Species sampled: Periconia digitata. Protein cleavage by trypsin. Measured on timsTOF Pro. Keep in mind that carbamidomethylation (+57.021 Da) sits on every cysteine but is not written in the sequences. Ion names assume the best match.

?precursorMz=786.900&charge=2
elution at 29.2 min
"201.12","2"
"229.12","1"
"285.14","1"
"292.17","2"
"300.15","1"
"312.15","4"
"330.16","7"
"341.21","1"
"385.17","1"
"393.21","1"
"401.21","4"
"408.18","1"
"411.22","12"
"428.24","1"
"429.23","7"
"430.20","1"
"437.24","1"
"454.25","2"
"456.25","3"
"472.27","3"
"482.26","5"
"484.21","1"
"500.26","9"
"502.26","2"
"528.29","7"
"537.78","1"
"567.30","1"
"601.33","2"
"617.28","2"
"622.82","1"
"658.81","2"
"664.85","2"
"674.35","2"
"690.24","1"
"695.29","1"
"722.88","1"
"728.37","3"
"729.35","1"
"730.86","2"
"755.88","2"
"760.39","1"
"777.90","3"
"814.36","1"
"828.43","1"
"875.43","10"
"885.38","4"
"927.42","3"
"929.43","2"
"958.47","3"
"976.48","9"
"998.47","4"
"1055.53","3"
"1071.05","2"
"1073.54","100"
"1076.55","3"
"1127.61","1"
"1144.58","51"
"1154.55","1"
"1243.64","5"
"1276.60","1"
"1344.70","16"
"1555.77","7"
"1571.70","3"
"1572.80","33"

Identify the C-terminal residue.
It is lysine (K).

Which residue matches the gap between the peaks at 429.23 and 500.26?
For a gap of 71.03, the match is alanine (A), with residue mass 71.04.

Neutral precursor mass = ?
Using (m/z − 1.00728) × 2, the mass is 1571.785 Da.

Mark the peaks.
201.12: a(2)
312.15: b(3)-H2O
330.16: b(3)
411.22: b(4)-H2O
429.23: b(4)
472.27: a(5)
482.26: b(5)-H2O
500.26: b(5)
528.29: y(4)
728.37: y(6)
777.90: precursor-H2O^2
875.43: y(7)
958.47: y(8)-H2O
976.48: y(8)
1055.53: y(9)-H2O
1073.54: y(9)
1144.58: y(10)
1243.64: y(11)
1344.70: y(12)

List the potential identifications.
EVTVAPTFEAMHLK (confidence 0.99)

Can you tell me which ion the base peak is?
m/z 1073.54 is assigned as y(9), that is, the last 9 residues (PTFEAMHLK), charge 1+.

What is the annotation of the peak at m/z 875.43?
mz=875.43; ion=y(7); description=the last 7 residues (FEAMHLK), charge 1+

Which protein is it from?
RNA helicase (PDIGIT_LOCUS2463, A0A9W4U6V0), residues 20 to 33.

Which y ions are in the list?
y4, y6, y7, y8, y9, y10, y11 and y12.